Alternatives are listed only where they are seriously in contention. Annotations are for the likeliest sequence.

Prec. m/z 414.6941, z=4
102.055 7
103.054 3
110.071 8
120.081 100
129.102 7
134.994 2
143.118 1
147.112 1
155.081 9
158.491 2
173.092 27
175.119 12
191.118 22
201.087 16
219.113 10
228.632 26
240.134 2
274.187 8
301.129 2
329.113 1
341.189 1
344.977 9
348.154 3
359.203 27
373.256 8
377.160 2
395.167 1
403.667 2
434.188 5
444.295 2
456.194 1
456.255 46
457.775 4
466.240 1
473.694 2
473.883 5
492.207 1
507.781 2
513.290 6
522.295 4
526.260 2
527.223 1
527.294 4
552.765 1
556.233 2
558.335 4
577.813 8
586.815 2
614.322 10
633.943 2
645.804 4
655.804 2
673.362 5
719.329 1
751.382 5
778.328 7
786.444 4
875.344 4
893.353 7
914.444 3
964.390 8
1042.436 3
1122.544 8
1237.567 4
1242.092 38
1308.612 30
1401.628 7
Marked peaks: 175.12 -> y1; 359.20 -> y3; 456.26 -> y4; 228.63 -> y4++; 527.29 -> y5; 614.32 -> y6; 751.38 -> y7; 914.44 -> y8; 526.26 -> y9++; 1122.54 -> y10; 1237.57 -> y11; 1308.61 -> y12; 719.33 -> y13++; 219.11 -> b2; 348.15 -> b3; 1042.44 -> b9; 377.16 -> b10+++; 341.19 -> y3-H2O; 552.77 -> y10-H2O++; 645.80 -> y12-H2O++; 556.23 -> b10-H2O++; 191.12 -> a2; 173.09 -> internal AE-CO; 201.09 -> internal AE; 301.13 -> internal HY; 395.17 -> internal ADAH; 102.06 -> Imm-E; 110.07 -> Imm-H; 120.08 -> Imm-F
Top candidate: FAEADAHYHSAPPSR [very high]
Molecular formula: C73H102N22O23
Theoretical neutral mass: 1654.7488 Da
Precursor mass error: -0.9 ppm
Matched intensity: 68%
Bond coverage: 12 of 14
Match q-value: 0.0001
Species: Escherichia coli
Precursor neutral mass: 1654.747 Da

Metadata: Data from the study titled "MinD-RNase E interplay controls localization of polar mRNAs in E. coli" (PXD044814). Organism: Escherichia coli. The study asks which proteins localize E. coli mRNAs to the cell poles. Polar transcripts tagged with MS2 binding sites, or an untagged binding-site control, were expressed in a minicell-producing strain. Proteins bound to MS2-GFP were pulled down from purified minicells with anti-GFP and identified by LC-MS/MS. Digestion was done with trypsin. Instrument | Q Exactive Plus. Fragment peaks have been charge-reduced to 1+ wherever their charge could be determined.